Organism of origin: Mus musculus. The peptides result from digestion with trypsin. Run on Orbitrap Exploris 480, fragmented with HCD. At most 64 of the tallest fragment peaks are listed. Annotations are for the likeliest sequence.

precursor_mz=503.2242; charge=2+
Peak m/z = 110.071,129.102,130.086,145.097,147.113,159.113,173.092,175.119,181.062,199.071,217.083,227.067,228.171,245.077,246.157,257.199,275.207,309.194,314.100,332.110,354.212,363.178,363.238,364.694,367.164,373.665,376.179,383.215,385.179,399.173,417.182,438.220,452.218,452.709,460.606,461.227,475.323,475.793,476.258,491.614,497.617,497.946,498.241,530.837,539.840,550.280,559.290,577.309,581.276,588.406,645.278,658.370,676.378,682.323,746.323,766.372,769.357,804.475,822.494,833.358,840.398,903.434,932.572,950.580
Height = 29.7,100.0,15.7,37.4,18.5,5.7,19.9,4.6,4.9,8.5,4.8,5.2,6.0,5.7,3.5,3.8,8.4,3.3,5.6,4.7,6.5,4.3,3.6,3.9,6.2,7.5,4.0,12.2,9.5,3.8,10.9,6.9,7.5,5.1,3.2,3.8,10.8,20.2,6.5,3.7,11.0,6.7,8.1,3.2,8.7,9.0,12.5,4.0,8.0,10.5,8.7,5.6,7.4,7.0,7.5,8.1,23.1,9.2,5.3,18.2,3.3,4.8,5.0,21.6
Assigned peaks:
175.12,y1
246.16,y2
383.22,y3
498.24,y4
645.28,y5
746.32,y6
373.67,y6(2+)
833.36,y7
417.18,y7(2+)
173.09,b2
581.28,y5-64
682.32,y6-64
769.36,y7-64
840.40,y8-64
145.10,a2
110.07,Imm-H
Sequence: TASTM(ox)DHAR [very high]
Formula: C38H64N14O16S | Calculated monoisotopic mass: 1004.4345 Da | Mass error: -0.7 ppm | Share of listed intensity explained: 32% | Bond coverage: 7 of 8 | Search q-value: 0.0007 | Taxon: Mus musculus | Observed mass: 1004.434 Da | Cleavage: one end was not made by the enzyme